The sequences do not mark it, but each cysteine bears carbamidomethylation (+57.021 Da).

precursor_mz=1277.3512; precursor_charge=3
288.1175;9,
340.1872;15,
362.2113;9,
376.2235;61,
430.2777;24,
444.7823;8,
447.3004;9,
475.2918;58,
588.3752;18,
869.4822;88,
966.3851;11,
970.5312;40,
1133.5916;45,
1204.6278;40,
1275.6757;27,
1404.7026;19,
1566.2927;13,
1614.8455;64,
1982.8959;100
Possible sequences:
#1 IVYVLLDGVGDLPHPALNDLTPLEAAYTPNLDALAR, probability 0.90
Mods: none | Chemical formula: C175H277N43O53 | Share of listed intensity explained: 76% | Backbone bonds with an ion: 11 of 35 | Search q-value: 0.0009 | From protein: 2,3-bisphosphoglycerate-independent phosphoglycerate mutase (apgM, A0A060HI05) | Location: 8-43 | Neutral mass: 3829.032 Da | Order taken from the database: I1-Y3, L6-T21, P22-L23, P29-D32, A33-R36
Explained peaks: 340.19: int. PLE; 376.22: b3; 430.28: y4; 475.29: b4; 588.38: b5; 869.48: y8; 970.53: y9; 1133.59: y10; 1204.63: y11; 1275.68: y12; 1404.70: y13; 1614.85: y15

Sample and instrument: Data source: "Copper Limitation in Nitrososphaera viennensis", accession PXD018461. This one is from Nitrososphaera viennensis EN76. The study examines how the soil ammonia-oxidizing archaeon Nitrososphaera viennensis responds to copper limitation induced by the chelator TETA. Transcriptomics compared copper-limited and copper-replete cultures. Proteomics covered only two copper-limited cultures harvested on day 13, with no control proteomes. Experimental condition: strain: EN76; material: cells; treatment: copper limitation (TETA chelator); time: 13 days; extract: TRIzol protein extract. Digested with trypsin. Run on Q Exactive Plus. Peaks come from MaxQuant's processed lists, in which most multiply charged fragments are given as 1+.